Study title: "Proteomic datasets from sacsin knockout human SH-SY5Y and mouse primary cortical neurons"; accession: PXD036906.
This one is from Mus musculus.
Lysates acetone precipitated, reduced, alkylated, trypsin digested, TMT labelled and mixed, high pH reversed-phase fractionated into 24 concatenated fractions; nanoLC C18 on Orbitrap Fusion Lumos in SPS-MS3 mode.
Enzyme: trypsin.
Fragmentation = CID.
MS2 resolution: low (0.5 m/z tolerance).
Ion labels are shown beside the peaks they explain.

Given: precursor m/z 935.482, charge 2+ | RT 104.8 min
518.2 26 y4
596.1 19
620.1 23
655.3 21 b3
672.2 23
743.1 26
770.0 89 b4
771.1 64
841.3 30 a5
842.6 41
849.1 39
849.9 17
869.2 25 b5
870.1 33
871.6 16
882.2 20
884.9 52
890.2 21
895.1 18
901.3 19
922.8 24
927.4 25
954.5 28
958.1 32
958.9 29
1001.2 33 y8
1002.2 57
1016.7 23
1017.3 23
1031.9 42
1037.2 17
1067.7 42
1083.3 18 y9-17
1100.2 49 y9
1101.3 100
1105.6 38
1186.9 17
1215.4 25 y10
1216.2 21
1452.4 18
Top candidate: (+229.16)-YYVDVPQEEVPFR
Probability correct: 90%
Modifications: a TMT 6/10/11-plex tag on the N-terminus | Elemental formula: C85[13C]4H129N18[15N]O25 | Backbone bonds with an ion: 4 of 12 | Source protein: Tubulin-specific chaperone cofactor E-like protein (Tbcel, Q8C5W3) | Protein positions: 307-319 | Order taken from the database: Y1-V3, P6-E9, V10-R13